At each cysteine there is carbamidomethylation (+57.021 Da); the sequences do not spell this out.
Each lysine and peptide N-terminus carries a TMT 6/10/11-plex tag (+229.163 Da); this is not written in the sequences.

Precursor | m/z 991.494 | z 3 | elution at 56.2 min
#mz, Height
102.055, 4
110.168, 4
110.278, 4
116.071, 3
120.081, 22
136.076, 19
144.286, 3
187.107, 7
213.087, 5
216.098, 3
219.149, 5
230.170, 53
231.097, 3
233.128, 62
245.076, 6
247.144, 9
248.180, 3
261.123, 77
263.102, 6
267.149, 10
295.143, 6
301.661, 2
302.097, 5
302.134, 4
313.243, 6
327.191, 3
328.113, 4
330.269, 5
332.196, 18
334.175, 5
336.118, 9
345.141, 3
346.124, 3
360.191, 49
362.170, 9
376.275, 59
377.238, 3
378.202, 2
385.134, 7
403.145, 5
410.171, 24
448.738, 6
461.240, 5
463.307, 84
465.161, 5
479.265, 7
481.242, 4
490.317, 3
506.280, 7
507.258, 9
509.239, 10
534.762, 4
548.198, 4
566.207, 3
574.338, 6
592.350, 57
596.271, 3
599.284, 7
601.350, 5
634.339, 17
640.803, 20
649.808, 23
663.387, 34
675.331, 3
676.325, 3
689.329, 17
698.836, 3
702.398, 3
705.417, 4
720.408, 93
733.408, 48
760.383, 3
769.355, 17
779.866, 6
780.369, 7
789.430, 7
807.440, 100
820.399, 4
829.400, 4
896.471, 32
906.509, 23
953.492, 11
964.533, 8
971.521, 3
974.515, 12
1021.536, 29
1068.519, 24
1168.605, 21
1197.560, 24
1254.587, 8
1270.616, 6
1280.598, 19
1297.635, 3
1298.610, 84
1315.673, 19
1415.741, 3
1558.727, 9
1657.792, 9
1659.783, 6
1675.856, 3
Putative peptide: FEQVYGDETPYVFFDVSGAESK 99%
Mods: only the fixed ones
Monoisotopic mass: 2971.4533 Da
Bonds covered: 20 of 21
Source protein: Type I-E CRISPR-associated protein Cas7/Cse4/CasC (cas7e, A0ABX6ND85)
Protein's organism: Oceanidesulfovibrio marinus
Neutral mass: 2971.460 Da
Assignments: Imm-E (102.055), Imm-F (120.081), Imm-Y (136.076), int VS (187.107), int ET-18 (213.087), int SGA (216.098), int VF-28 (219.149), tag ion (230.170), int ET (231.097), int PY-28 (233.128), int DE (245.076), int VF (247.144), int PY (261.123), int FD (263.102), int FF-28 (267.149), int FF (295.143), int GDE (302.097), int DVS (302.134), int DET-18 (328.113), y4^2+ (332.196), int YGD (336.118), int SGAE (345.141), int DET (346.124), int PYV (360.191), int TPY (362.170), y1 (376.275), b1 (377.238), int GDET (403.145), int FFD (410.171), int TPYV (461.240), y2 (463.307), int YGDE (465.161), b2 (506.280), int PYVF (507.258), int VFFD (509.239), y3-18 (574.338), y3 (592.350), b3 (634.339), y4 (663.387), y5-18 (702.398), a4 (705.417), y5 (720.408), b4 (733.408), int PYVFFD (769.355), y6-18 (789.430), y6 (807.440), b5 (896.471), y7 (906.509), b6 (953.492), y8 (1021.536), b7 (1068.519), y9 (1168.605), b8 (1197.560), a9 (1270.616), b9-18 (1280.598), b9 (1298.610), y10 (1315.673), b11 (1558.727), b12 (1657.792)

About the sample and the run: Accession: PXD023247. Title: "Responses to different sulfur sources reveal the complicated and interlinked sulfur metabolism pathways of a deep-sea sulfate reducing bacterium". The biological material was derived from Oceanidesulfovibrio marinus. Sample conditions: run type: fraction series; strain: CS1; material: cells. Protease used: trypsin. Mass spectrometer Q Exactive Plus, fragmentation HCD.